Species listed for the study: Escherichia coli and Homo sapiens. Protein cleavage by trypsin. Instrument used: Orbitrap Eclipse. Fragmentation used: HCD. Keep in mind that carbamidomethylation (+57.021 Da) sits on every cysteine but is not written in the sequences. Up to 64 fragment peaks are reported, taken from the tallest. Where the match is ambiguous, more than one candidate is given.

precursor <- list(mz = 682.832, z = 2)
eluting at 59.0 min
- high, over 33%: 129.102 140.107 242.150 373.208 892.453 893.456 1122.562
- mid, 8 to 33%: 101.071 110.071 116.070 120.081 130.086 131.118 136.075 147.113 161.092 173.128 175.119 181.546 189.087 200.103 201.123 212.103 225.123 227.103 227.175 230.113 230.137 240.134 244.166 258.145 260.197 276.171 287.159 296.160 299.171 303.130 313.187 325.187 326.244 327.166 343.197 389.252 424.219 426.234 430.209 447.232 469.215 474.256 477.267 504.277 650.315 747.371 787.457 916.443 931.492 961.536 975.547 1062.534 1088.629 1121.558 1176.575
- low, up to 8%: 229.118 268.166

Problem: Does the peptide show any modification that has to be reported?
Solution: Yes, namely propionylation on K5.

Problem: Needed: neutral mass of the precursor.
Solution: 1363.649 Da, the result of (m/z minus 1.00728) times 2.

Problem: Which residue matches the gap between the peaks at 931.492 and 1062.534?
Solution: The interval measures 131.042 and matches methionine (M), residue mass 131.040.

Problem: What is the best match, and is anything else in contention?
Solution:
1) STNMK(+56.03)CLTPEK | 90%

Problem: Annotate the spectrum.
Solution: 129.102 y1-H2O, 130.086 y1-NH3, 147.113 y1, 161.092 a2, 189.087 b2, 258.145 y2-H2O, 303.130 b3, 373.208 y3, 430.209 int. NMK(+56.03), 474.256 y4, 747.371 y6, 931.492 y7, 1062.534 y8, 1176.575 y9

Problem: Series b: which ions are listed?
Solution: b2 and b3.

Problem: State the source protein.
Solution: Coatomer subunit beta (COPB1, P53618, Homo sapiens), residues 872 to 882.

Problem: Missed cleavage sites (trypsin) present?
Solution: Count: 0.

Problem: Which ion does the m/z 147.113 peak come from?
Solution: The signal at m/z 147.113 corresponds to y1, namely the last residue (K), charge 1+.